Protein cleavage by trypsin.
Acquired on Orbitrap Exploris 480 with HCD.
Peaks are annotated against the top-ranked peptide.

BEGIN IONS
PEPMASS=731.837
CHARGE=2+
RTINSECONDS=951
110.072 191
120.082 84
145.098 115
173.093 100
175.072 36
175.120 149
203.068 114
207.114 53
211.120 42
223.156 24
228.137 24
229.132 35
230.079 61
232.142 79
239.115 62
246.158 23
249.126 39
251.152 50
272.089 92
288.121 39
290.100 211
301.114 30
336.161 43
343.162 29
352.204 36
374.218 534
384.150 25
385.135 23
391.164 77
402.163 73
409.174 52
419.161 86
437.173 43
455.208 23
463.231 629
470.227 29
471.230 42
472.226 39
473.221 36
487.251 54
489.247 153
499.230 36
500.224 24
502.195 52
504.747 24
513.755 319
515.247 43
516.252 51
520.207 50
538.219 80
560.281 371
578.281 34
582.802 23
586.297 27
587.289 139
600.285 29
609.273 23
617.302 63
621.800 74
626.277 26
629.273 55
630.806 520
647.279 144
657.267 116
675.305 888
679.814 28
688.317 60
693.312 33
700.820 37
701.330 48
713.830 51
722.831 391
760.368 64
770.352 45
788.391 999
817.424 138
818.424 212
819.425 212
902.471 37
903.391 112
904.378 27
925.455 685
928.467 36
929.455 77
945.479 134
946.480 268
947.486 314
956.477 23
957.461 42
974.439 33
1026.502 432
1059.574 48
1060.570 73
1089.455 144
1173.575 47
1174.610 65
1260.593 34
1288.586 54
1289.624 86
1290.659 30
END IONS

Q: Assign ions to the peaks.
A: 175.12 (y1 +R), 246.16 (y2 +A), 374.22 (y4 +GA), 489.25 (y5 +D), 560.28 (y6 +A), 675.31 (y7 +D), 788.39 (y8 +L), 925.46 (y9 +H), 463.23 (y9^2), 1026.50 (y10 +T), 513.76 (y10^2), 1173.58 (y11 +F), 587.29 (y11^2), 1260.59 (y12 +S), 630.81 (y12^2), 688.32 (y13^2 +D), 203.07 (b2 +SD), 290.10 (b3 +S), 437.17 (b4 +F), 538.22 (b5 +T), 903.39 (b8 +HLD), 974.44 (b9 +A), 1089.46 (b10 +D), 229.13 (y2-NH3), 471.23 (y5-H2O), 504.75 (y10-H2O^2), 578.28 (y11-H2O^2), 621.80 (y12-H2O^2), 679.81 (y13-NH3^2), 272.09 (b3-H2O), 419.16 (b4-H2O), 520.21 (b5-H2O), 657.27 (b6-H2O), 770.35 (b7-H2O), 175.07 (a2), 409.17 (a4), 722.83 (p-H2O^2), 211.12 (internal TH-CO), 223.16 (internal HL-CO), 239.12 (internal TH), 249.13 (internal FT), 251.15 (internal HL), 110.07 (imm(H)), 120.08 (imm(F))

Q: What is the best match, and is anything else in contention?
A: SDSFTHLDADGAAR (confidence 99%)